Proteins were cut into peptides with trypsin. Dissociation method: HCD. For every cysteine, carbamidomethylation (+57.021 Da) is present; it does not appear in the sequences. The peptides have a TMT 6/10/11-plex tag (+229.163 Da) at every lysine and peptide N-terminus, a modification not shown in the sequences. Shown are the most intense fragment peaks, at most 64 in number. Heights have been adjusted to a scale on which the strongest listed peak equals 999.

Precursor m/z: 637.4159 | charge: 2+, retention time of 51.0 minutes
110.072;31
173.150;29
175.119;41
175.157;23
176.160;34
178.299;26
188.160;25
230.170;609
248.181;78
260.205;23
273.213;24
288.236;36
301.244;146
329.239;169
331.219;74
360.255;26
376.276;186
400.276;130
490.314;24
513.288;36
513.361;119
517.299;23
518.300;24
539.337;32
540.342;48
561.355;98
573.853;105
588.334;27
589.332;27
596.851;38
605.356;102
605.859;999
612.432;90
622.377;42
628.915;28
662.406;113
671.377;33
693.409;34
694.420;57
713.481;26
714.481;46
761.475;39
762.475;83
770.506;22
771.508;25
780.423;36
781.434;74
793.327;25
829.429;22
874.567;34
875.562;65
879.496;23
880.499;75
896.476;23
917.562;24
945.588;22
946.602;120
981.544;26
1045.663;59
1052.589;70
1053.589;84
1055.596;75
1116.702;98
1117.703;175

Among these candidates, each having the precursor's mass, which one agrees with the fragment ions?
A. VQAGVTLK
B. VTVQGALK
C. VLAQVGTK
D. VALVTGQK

Option D.

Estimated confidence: very high
Peak identities: 230.170 -> whole tag, 376.276 -> y(1), 329.239 -> b(1), 301.244 -> a(1), 400.276 -> b(2), 513.361 -> b(3), 662.406 -> y(4), 561.355 -> y(3), 612.432 -> b(4), 761.475 -> y(5), 874.567 -> y(6), 628.915 -> parent-NH3++, 713.481 -> b(5), 945.588 -> y(7), 770.506 -> b(6)